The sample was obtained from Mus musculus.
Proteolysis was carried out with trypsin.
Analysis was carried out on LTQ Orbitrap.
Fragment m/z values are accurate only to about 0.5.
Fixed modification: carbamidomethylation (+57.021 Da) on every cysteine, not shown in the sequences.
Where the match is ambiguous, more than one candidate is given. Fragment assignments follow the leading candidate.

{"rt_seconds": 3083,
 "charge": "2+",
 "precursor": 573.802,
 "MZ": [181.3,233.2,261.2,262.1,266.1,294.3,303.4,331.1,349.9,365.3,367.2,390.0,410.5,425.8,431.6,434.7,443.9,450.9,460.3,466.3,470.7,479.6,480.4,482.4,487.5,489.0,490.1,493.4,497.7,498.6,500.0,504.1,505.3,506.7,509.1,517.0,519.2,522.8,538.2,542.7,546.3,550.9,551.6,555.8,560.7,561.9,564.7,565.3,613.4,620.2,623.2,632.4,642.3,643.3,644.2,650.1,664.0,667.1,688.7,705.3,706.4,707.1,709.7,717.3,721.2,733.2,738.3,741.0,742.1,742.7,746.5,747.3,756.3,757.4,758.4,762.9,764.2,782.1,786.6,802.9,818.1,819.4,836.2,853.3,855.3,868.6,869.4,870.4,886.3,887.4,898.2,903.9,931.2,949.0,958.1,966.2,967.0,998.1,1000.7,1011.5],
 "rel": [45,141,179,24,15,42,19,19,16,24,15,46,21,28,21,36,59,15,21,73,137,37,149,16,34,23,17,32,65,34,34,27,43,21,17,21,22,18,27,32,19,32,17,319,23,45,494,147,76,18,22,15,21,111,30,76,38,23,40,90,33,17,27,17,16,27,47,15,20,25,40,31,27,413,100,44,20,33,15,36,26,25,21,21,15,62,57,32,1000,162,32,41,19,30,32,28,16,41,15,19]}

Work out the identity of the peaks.
m/z 294.3: y2
m/z 365.3: y3
m/z 480.4: y4
m/z 643.3: y5
m/z 757.4: y6
m/z 886.3: y7
m/z 261.2: b2
m/z 390.0: b3
m/z 504.1: b4
m/z 853.3: b7
m/z 233.2: a2
m/z 564.7: precursor-H2O(2+)
m/z 644.2: y5 M+1
m/z 758.4: y6 M+1
m/z 887.4: y7 M+1

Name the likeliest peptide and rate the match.
1) FLENYDAIR[Label:13C(6)] (confidence 0.99)

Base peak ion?
The peak at m/z 886.3 is the ion y7, which here means the last 7 residues (ENYDAIR), charge 1+.